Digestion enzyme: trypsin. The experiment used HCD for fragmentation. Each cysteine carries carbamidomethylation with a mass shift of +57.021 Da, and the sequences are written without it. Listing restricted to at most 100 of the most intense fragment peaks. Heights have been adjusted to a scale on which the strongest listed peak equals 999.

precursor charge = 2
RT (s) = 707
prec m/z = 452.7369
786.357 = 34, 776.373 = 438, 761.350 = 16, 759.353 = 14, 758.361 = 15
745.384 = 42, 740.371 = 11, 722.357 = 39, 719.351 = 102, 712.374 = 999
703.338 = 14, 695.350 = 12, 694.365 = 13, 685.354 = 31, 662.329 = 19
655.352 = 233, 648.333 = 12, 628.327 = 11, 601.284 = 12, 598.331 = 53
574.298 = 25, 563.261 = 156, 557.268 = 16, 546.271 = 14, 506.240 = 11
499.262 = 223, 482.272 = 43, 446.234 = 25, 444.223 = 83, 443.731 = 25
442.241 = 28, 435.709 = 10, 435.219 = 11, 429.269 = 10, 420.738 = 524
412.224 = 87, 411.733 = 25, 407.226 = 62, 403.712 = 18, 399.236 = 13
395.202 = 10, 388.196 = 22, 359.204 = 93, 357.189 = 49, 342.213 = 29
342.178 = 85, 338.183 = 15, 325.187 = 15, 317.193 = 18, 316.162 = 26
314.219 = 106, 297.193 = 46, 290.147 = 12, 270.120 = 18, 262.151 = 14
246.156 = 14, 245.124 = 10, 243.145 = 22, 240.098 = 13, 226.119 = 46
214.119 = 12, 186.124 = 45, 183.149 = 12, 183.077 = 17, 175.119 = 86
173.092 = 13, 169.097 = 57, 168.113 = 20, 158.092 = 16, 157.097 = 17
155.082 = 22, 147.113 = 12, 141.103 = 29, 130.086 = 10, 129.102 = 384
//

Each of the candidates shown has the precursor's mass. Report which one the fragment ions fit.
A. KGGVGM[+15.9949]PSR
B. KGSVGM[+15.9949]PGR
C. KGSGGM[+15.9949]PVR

Answer: A (KGGVGM[+15.9949]PSR). b and y ions matched to peaks: 13 for A, 4 for B and 4 for C.

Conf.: confident, 99%
Peaks accounted for: 158.092 is y1-NH3, 168.113 is b2-H2O, 169.097 is b2-NH3, 175.119 is y1, 186.124 is b2, 214.119 is int(GGV), 226.119 is b3-NH3, 243.145 is b3, 245.124 is y2-NH3, 262.151 is y2, 314.219 is a4, 325.187 is b4-NH3, 342.178 is y3-NH3, 342.213 is b4, 359.204 is y3, 399.236 is b5, 420.738 is precursor-CH4SO^2, 442.241 is y4-CH4SO, 443.731 is precursor-H2O^2, 444.223 is precursor-NH3^2, 482.272 is b6-CH4SO, 499.262 is y5-CH4SO, 506.240 is y4, 546.271 is b6, 563.261 is y5, 598.331 is y6-CH4SO, 655.352 is y7-CH4SO, 662.329 is y6, 712.374 is y8-CH4SO, 719.351 is y7, 758.361 is y8-H2O, 759.353 is y8-NH3, 776.373 is y8